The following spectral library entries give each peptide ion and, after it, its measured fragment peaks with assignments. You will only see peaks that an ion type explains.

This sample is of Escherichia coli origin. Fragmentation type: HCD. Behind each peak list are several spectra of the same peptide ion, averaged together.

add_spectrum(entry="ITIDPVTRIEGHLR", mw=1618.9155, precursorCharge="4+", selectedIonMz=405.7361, mz=[159.078, 175.120, 183.114, 187.073, 187.145, 197.130, 201.125, 215.141, 229.119, 310.215, 393.234, 482.285, 491.286, 540.821, 580.836, 589.347, 638.350, 646.862], y=[14, 15, 4, 4, 58, 14, 8, 13, 7, 6, 17, 5, 16, 17, 8, 100, 4, 26], ann=["EG-CO internal", "y1", "VT-H2O internal", "EG internal", "a2", "b2-H2O", "VT internal", "b2", "ID internal", "b3-H2O", "y10+++", "y4", "y8++", "y9++", "y10-NH3++", "y10++", "y11-NH3++", "y11++"])
Confidence: 99%

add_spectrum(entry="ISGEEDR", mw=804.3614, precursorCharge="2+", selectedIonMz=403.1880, mz=[60.045, 84.045, 86.097, 88.040, 102.055, 112.088, 158.093, 173.129, 175.119, 183.113, 201.124, 290.146, 419.189, 605.253, 692.285], y=[2, 3, 100, 16, 2, 5, 4, 9, 38, 9, 12, 5, 3, 9, 16], ann=["immonium S", "immonium E-H2O", "immonium L/I", "immonium D", "immonium E", "immonium R-NH3", "y1-NH3", "a2", "y1", "b2-H2O", "b2", "y2", "y3", "y5", "y6"])
Confidence: 99%

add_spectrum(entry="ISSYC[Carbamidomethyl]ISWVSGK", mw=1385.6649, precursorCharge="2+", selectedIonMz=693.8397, mz=[129.102, 130.086, 133.043, 136.076, 147.113, 159.092, 173.128, 183.113, 201.123, 204.134, 270.145, 291.166, 343.142, 361.153, 390.235, 411.133, 576.316, 663.345, 776.420, 936.462], y=[67, 28, 37, 100, 56, 31, 52, 36, 38, 30, 36, 67, 17, 16, 32, 12, 12, 43, 19, 24], ann=["y1-H2O", "y1-NH3", "immonium C(cam)", "immonium Y", "y1", "immonium W", "a2", "b2-H2O", "b2", "y2", "b3-H2O", "y3", "C[Carbamidomethyl]IS-H2O internal", "C[Carbamidomethyl]IS internal", "y4", "SYC[Carbamidomethyl] internal", "y5", "y6", "y7", "y8"])
Confidence: 99%